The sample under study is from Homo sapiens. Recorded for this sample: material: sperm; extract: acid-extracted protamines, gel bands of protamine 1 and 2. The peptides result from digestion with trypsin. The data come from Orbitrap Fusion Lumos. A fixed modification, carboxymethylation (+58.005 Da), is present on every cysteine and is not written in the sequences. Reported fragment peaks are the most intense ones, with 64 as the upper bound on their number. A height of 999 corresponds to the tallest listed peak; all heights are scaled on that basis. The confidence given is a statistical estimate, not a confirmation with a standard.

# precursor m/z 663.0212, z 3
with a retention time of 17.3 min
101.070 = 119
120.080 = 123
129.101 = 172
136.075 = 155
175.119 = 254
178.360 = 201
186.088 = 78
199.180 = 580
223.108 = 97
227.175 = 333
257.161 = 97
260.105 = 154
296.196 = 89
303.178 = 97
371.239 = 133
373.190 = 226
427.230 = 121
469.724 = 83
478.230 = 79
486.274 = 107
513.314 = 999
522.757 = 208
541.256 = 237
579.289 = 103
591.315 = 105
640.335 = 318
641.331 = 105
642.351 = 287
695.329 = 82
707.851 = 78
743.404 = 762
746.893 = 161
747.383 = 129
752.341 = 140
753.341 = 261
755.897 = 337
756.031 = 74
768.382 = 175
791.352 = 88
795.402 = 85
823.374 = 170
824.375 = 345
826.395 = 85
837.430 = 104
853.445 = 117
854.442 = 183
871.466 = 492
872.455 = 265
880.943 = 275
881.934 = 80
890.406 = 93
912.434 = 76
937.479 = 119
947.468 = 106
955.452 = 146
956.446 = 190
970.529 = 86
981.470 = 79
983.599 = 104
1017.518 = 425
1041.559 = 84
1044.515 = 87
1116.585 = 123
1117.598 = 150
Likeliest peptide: ILSYPKDEAVQTEPIQR - 0.99
Elemental formula: C88H143N23O29
Calculated mass: 1986.0422 Da
Explained intensity: 56%
Backbone bonds with an ion: 12 of 16
Measured neutral mass: 1986.042 Da
Annotation:
101.07 → Imm-Q
136.08 → Imm-Y
175.12 → y1
199.18 → a2
227.18 → b2
257.16 → y4^2
296.20 → b3-18
303.18 → y2
427.23 → y7-18^2
513.31 → y4
642.35 → y5
743.40 → y6
746.89 → y13-18^2
747.38 → y13-17^2
755.90 → y13^2
837.43 → y14^2
853.45 → y7-18
854.44 → y7-17
871.47 → y7
880.94 → y15^2
937.48 → y16^2
970.53 → y8
1017.52 → b9
1041.56 → y9
1116.59 → b10
1117.60 → b10 iso1